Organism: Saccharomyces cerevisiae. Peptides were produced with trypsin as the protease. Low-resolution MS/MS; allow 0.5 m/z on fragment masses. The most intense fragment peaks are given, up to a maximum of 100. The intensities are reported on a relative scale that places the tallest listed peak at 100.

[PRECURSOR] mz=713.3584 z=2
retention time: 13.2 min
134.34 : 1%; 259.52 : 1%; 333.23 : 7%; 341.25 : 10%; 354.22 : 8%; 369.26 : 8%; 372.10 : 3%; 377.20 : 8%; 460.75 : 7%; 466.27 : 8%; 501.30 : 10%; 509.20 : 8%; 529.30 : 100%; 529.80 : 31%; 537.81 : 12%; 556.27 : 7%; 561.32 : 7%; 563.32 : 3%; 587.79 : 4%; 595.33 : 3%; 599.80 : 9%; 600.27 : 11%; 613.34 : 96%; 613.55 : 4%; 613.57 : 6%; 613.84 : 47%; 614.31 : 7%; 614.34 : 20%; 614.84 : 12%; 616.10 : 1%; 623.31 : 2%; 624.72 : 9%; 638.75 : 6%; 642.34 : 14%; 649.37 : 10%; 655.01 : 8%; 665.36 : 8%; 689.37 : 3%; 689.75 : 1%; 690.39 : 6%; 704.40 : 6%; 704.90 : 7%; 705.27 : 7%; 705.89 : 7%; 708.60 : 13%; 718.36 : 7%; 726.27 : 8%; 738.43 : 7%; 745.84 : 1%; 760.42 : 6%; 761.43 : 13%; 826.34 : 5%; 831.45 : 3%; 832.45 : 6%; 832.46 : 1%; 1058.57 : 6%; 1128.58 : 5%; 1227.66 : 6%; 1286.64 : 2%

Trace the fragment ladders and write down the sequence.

With m/z 713.3584 and charge 2+, the precursor has a neutral mass of 1424.702 Da.

The y-ion series, read from the C-terminus, with a start of 19.018 (water plus a proton):
y2 333.23: +314.21 = a gap that fits K/Q + W (order open)
y4 561.32: +228.09 = a gap that fits D + L/I, or E + V, or M + P, or N + N (order open)
y5 689.37: +128.05 = K/Q
y6 760.42: +71.05 = A
y7 831.45: +71.03 = A
y ion 1128.58: +297.13 = a gap that fits C(+57.02) + H (order open)
Gap from the last y ion to MH+: 297.13 = a gap that fits C(+57.02) + H (order open)

In the b series, reading runs from the N-terminus and begins at a proton (1.007):
b ion 369.26: +368.25 = a stretch of undetermined residues
b ion 466.27: +97.01 = P
b ion 595.33: +129.06 = E

Given the precursor mass, the b ion at 369.26 and the y ion at 1128.58 break bonds that are 71.12 apart: A

These singly charged ions give only part of the sequence: [gap 297.13]APEAA(K/Q)[gap 228.09][gap 314.21].

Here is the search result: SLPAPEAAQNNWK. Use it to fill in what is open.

297.13 = SLP (calculated 297.169)
228.09 = NN (calculated 228.086)
314.21 = WK (calculated 314.174)
Peptide mass: 1424.705 Da (calculated).

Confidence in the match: firm, 99%
Assigned peaks: 333.23 y2; 561.32 y4; 689.37 y5; 760.42 y6; 831.45 y7; 529.30 y9++; 1128.58 y10; 613.34 y11++; 369.26 b4; 466.27 b5; 595.33 b6; 341.25 a4; 704.40 prec-H2O++